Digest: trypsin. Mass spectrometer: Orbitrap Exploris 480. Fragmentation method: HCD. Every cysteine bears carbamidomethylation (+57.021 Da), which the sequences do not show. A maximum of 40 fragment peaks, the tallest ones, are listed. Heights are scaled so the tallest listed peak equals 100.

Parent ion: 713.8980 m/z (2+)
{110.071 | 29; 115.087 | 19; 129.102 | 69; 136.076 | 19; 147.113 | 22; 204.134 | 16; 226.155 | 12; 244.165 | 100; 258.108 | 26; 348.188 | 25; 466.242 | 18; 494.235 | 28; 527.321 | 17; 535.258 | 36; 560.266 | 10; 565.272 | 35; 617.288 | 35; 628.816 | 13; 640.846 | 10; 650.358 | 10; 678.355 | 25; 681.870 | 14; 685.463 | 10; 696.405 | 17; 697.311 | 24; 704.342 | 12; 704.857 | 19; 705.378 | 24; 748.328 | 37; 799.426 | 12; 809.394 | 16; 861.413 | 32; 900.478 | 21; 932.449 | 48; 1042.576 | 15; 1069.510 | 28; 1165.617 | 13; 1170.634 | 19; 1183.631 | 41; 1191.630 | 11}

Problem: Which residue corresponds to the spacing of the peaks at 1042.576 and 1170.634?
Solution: The gap equals 128.058 and corresponds to glutamine (Q), which has a residue mass of 128.059.

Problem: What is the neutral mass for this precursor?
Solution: Multiplying (m/z − 1.00728) by 2 gives a neutral mass of 1425.781 Da.

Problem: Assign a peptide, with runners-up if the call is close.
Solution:
1. KQQTAEITPSVPK, 99%

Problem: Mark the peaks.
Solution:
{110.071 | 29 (?); 115.087 | 19 (?); 129.102 | 69 (y(1)-H2O); 136.076 | 19 (?); 147.113 | 22 (y(1)); 204.134 | 16 (?); 226.155 | 12 (y(2)-H2O); 244.165 | 100 (y(2)); 258.108 | 26 (?); 348.188 | 25 (?); 466.242 | 18 (?); 494.235 | 28 (?); 527.321 | 17 (y(5)); 535.258 | 36 (?); 560.266 | 10 (?); 565.272 | 35 (?); 617.288 | 35 (?); 628.816 | 13 (?); 640.846 | 10 (b(12)^2); 650.358 | 10 (?); 678.355 | 25 (?); 681.870 | 14 (?); 685.463 | 10 (?); 696.405 | 17 (?); 697.311 | 24 (?); 704.342 | 12 (?); 704.857 | 19 (?); 705.378 | 24 (parent-NH3^2); 748.328 | 37 (?); 799.426 | 12 (b(7)); 809.394 | 16 (?); 861.413 | 32 (?); 900.478 | 21 (b(8)); 932.449 | 48 (?); 1042.576 | 15 (y(10)); 1069.510 | 28 (?); 1165.617 | 13 (b(11)-H2O); 1170.634 | 19 (y(11)); 1183.631 | 41 (b(11)); 1191.630 | 11 (?)}

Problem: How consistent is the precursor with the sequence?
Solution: By calculation the m/z is 713.8986, which means an error of -0.9 ppm.

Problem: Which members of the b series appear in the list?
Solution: b7, b8, b11 and b12.